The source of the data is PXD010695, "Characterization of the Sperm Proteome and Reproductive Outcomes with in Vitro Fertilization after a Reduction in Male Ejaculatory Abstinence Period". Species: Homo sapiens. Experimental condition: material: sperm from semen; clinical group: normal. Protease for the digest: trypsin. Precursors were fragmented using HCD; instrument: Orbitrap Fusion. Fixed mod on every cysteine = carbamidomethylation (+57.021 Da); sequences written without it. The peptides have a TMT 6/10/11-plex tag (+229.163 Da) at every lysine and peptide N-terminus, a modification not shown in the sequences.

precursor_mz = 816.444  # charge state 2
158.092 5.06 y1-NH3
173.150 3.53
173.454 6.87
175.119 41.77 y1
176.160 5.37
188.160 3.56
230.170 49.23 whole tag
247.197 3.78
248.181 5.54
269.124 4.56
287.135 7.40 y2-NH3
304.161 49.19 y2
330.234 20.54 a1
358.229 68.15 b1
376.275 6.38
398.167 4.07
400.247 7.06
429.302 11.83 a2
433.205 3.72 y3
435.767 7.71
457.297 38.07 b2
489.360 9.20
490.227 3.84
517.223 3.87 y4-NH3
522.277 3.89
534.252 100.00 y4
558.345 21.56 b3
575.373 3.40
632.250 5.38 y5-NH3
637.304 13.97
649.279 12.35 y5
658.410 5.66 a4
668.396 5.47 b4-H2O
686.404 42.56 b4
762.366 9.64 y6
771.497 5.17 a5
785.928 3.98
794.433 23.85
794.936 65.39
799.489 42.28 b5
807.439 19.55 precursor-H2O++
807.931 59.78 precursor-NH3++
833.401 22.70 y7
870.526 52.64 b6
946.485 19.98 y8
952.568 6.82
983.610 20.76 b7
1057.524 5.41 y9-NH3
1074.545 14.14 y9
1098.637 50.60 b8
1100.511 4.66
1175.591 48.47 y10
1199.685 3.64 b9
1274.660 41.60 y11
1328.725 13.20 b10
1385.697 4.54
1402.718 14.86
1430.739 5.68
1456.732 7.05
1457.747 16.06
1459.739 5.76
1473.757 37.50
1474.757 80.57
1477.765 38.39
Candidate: QVTQLAIDTEER (prob. 99%)
Molecular formula: C66[13C]4H119N18[15N]O25 | Monoisotopic mass: 1630.8729 Da | Share of listed intensity explained: 69% | Bonds covered: 11 of 11 | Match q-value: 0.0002 | Source protein: Eukaryotic translation initiation factor 4 gamma 1 (EIF4G1, Q04637) | Position in protein: 782-793 | Taxon: Homo sapiens | Stretches of unproven order: none